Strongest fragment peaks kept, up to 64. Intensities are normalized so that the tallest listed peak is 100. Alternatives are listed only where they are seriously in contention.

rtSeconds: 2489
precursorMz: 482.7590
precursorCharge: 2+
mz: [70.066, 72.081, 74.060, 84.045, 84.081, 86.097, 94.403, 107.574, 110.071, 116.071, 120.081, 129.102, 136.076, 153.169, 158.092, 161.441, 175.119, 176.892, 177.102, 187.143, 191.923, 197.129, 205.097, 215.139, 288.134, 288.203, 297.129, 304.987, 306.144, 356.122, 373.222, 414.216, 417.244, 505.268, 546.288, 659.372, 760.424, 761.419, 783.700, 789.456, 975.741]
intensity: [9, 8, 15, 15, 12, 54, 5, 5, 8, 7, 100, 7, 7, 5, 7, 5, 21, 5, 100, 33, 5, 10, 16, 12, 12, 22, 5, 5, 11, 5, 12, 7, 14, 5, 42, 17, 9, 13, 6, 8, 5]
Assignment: GFTLEEIR
Conf.: 99%
Also possible: none in contention
PTMs: none
Formula: C43H69N11O14
Mass error: +0.9 ppm
Matched intensity: 76%
Observed mass: 963.503 Da
Stretches of unproven order: G1-F2
Fragment assignments: immonium F = 120.08; a2+ = 177.10; immonium L/I = 86.10; y4+ = 546.29; int. TL-CO = 187.14; y2+ = 288.20; y1+ = 175.12; y5+ = 659.37; b2+ = 205.10; immonium T = 74.06; immonium E-H2O = 84.05; y3+ = 417.24; int. TL = 215.14; b3-H2O+ = 288.13; b3+ = 306.14; int. TL-H2O = 197.13; y6+ = 760.42; y1-NH3+ = 158.09

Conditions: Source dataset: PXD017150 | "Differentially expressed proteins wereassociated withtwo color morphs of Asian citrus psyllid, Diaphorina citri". Sample from Diaphorina citri. The protease here was trypsin. Acquired on Q Exactive.